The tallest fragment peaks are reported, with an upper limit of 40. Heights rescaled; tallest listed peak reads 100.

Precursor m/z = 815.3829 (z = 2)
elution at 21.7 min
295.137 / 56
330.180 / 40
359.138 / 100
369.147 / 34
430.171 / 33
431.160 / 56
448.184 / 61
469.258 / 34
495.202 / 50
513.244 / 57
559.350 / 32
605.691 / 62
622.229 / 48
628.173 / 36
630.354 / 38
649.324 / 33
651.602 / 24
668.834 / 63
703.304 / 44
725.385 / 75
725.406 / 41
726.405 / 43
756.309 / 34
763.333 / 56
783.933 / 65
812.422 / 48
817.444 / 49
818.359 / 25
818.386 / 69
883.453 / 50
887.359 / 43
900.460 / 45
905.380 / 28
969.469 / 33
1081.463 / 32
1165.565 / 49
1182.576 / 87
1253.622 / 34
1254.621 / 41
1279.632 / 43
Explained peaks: b3-H2O (359.14) | b4-H2O (430.17) | b4-NH3 (431.16) | b4 (448.18) | y13-H2O++ (668.83) | y6 (725.39) | y7 (812.42) | b9-H2O (887.36) | b9 (905.38) | b11-H2O (1081.46) | y11-NH3 (1165.57) | y11 (1182.58) | y12 (1253.62) | y12 iso1 (1254.62)
ID: M[Oxidation]QTAPDASSPPIENR, 0.90
Mass error: +3.0 ppm
Explained intensity: 40%
Bond coverage: 4 of 14
Protein match: Undecaprenyl-phosphomannose:protein mannosyltransferase (CCNA_00209, A0A0H3C413)
Position in protein: 1-15
Species: Caulobacter vibrioides
Precursor neutral mass: 1628.751 Da
Order not shown by the fragments: M1-T3, P5-S8, P10-R15

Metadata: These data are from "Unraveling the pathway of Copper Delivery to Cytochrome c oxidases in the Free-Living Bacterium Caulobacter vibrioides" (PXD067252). The biological source of the sample is Caulobacter vibrioides NA1000. Experimental condition: strain: NA1000; material: whole cells. Proteolytic enzyme: trypsin. MS instrument: timsTOF Pro.